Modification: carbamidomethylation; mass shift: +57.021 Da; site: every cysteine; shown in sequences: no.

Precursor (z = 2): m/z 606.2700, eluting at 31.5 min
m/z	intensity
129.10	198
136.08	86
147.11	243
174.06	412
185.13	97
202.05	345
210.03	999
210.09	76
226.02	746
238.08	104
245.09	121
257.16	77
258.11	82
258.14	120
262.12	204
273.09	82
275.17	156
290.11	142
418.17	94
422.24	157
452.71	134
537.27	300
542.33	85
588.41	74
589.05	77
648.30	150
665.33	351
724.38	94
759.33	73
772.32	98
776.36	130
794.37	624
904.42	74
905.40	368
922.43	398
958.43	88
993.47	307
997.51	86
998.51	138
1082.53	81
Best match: W(diox)AQEQDFQK [strong, 90%]
PTMs: dioxidation on W1
Chemical formula: C53H74N14O19
Calculated mass: 1210.5255 Da
Matched intensity: 52%
Cleavages seen: 8 of 8
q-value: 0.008
Source protein: Pyruvic-ferredoxin oxidoreductase, alpha subunit (porA, A0A916P4A3)
Protein positions: 221-229
Organism: Dehalococcoides mccartyi
Order not fixed by the main ion series: none
Peak annotations:
129.10	198	y(1)-H2O
136.08	86	?
147.11	243	y(1)
174.06	412	?
185.13	97	?
202.05	345	?
210.03	999	?
210.09	76	?
226.02	746	?
238.08	104	?
245.09	121	?
257.16	77	y(2)-H2O
258.11	82	int. QE
258.14	120	y(2)-NH3
262.12	204	a(2)
273.09	82	?
275.17	156	y(2)
290.11	142	b(2)
418.17	94	b(3)
422.24	157	y(3)
452.71	134	y(7)-H2O^2
537.27	300	y(4)
542.33	85	?
588.41	74	?
589.05	77	?
648.30	150	y(5)-NH3
665.33	351	y(5)
724.38	94	?
759.33	73	?
772.32	98	?
776.36	130	y(6)-H2O
794.37	624	y(6)
904.42	74	y(7)-H2O
905.40	368	y(7)-NH3
922.43	398	y(7)
958.43	88	?
993.47	307	y(8)
997.51	86	?
998.51	138	?
1082.53	81	?

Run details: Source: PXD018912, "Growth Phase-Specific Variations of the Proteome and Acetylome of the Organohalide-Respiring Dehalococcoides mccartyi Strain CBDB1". Sample species: Dehalococcoides mccartyi CBDB1. Proteolytic enzyme: trypsin.